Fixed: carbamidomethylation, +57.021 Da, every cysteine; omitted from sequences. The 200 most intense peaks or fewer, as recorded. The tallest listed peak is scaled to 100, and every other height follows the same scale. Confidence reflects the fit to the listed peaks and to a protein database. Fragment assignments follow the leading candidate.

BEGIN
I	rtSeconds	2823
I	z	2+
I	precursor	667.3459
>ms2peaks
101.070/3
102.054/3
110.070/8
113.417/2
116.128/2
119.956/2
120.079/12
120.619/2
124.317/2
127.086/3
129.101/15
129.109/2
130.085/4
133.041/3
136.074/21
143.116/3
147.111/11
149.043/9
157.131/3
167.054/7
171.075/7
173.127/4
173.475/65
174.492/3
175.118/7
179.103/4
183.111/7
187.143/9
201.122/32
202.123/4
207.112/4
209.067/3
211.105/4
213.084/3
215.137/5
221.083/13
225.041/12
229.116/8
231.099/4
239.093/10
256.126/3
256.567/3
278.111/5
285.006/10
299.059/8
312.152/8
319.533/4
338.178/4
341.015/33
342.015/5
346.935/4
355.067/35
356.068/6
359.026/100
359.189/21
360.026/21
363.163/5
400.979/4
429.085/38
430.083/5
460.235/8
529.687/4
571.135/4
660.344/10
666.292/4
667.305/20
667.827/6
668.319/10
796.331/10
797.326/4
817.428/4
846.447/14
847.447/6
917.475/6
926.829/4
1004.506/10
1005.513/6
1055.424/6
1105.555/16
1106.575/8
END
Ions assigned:
a1	102.05
y1-H2O	129.10
y1-NH3	130.09
y1	147.11
a2	201.12
a2 isotope	202.12
b2-H2O	211.11
b2	229.12
b3-H2O	312.15
y3	359.19
y4	460.24
y6	660.34
y8	846.45
y8 isotope	847.45
y9	917.48
y10	1004.51
y10 isotope	1005.51
y11	1105.56
First choice: EVTSASVSLTPDK (high, 99%)
Molecular formula: C56H96N14O23 | Precursor error: -0.0 ppm | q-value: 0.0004 | Measured neutral mass: 1332.677 Da | Order taken from the database: E1-V2, S6-V7, S8-L9, P11-D12

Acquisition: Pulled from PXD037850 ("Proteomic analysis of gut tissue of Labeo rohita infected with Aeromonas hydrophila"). This one is from Labeo rohita. Experimental condition: material: intestine tissue; treatment: vehicle (PBS injection); time: 48 hours post infection. Proteolytic enzyme: trypsin. MS/MS on Orbitrap Fusion, fragmentation by HCD.